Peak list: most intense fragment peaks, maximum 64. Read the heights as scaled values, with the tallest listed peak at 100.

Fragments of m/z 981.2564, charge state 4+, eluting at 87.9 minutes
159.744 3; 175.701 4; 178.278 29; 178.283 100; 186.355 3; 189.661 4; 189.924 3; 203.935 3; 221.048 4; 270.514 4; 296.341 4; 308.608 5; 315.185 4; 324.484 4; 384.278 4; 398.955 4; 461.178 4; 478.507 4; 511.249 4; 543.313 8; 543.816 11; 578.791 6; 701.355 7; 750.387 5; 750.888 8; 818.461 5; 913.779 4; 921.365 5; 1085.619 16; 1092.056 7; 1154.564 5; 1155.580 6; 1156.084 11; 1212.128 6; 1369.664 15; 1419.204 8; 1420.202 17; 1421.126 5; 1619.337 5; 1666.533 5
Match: EVNRNPLFDAMLVLQSSEDFRFEVPGLSISSVTPK
Reliability: 60%
Other candidates: none close
Observed mass: 3920.996 Da
Ions assigned:
y11++: 543.31
b10++: 578.79
b13++: 750.39
b13++ M+1: 750.89
y8: 818.46
y11: 1085.62
y21++: 1155.58
y21++ M+1: 1156.08
y22++: 1212.13
b23++: 1369.66
b24++: 1419.20

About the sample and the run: Species of origin: Bacillus subtilis subsp. subtilis str. 168. Cells crosslinked in suspension with DSSO, lysed; soluble proteome fractionated by protein SEC into pools; tryptic digestion; crosslinked peptides enriched by SCX and separated by peptide SEC; Orbitrap Fusion Lumos or Q Exactive HF LC-MS/MS. Experimental condition: strain: 168; material: cells, soluble proteome; treatment: in-cell crosslinking with DSSO; extract: crosslinked peptides enriched by cation exchange and size exclusion chromatography. The protein sample was treated with trypsin for digestion. Spectra from Orbitrap Fusion Lumos.